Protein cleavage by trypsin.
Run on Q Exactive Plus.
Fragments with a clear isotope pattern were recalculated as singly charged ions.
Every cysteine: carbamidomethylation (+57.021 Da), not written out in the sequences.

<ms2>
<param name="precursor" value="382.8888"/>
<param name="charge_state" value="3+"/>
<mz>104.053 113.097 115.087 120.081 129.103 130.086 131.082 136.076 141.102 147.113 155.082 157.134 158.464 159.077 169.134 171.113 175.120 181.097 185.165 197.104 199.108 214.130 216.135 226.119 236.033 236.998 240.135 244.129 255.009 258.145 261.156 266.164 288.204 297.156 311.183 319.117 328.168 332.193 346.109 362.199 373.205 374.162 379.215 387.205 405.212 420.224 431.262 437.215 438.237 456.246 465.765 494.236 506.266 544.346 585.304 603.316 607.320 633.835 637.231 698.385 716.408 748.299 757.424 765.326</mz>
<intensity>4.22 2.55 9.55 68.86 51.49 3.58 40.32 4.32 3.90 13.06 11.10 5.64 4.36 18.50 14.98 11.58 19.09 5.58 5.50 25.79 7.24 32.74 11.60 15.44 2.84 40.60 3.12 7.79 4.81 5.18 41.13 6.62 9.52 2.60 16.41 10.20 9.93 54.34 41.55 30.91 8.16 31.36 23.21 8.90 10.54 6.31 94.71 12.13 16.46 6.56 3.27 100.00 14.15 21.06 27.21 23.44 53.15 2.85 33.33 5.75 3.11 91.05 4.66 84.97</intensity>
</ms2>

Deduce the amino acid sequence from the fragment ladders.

Since the precursor at m/z 382.8888 has charge 3+, its neutral mass is 1145.645 Da.

y-ion series, C-terminus onward, starting at 19.018 (water plus a proton):
y1 147.113: +128.095 = K
y2 261.156: +114.043 = N
y3 332.193: +71.037 = A
y4 431.262: +99.069 = V
y5 544.346: +113.084 = L/I
From the end of the y ladder to the whole peptide (MH+): 602.31 = a gap that this step does not resolve

Start at 1.007 (a proton) and follow the b series from the N-terminus:
b2 258.145: +257.138 = tentatively E + K, or R + T, order unknown
b4 456.246: +198.101 = tentatively P + T, order unknown
b5 603.316: +147.070 = F

Together the steps give <gap 257.138><gap 198.101>FLVANK, with each open stretch written as its mass. Read L as L or I.

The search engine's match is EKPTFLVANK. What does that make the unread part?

EK accounts for the 257.138 gap (calc. 257.138).
PT accounts for the 198.101 gap (calc. 198.100).
Peptide mass: 1145.644 Da (calculated).

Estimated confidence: 99%
Assignments: imm. F (120.08); y(1)-H2O (129.10); y(1)-NH3 (130.09); y(2)²⁺ (131.08); y(1) (147.11); y(4)²⁺ (216.14); b(2)-H2O (240.14); y(2)-NH3 (244.13); b(2) (258.15); y(2) (261.16); y(3) (332.19); y(4) (431.26); b(4)-H2O (438.24); b(4) (456.25); y(5) (544.35); b(5)-H2O (585.30); b(5) (603.32); b(6)-H2O (698.39)